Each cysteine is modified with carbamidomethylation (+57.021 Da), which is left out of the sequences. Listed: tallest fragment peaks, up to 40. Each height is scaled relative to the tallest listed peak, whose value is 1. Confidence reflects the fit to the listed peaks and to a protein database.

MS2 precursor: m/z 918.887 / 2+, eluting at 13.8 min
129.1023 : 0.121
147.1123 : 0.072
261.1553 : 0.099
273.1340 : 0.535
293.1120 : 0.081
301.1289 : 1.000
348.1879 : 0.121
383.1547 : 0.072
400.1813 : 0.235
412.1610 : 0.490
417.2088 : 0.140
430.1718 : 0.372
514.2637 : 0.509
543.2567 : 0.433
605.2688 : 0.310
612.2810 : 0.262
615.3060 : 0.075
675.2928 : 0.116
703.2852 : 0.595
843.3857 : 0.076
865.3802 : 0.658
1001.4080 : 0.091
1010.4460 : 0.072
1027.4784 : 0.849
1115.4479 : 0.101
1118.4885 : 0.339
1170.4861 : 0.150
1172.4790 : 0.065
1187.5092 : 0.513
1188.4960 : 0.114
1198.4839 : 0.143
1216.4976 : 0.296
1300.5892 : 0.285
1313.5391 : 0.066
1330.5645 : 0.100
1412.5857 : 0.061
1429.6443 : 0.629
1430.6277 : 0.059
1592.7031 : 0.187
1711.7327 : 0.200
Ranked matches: no confident match
Measured neutral mass: 1835.759 Da

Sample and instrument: Sample source (organism): Sordaria macrospora. The sample: strain: R19027 (wild type); genotype: wild type; genome: PRJNA391581; material: mycelium; time: 7 days; medium: BMM liquid medium; method: trypsin digestion, pH 8. Peptides were produced with trypsin as the protease.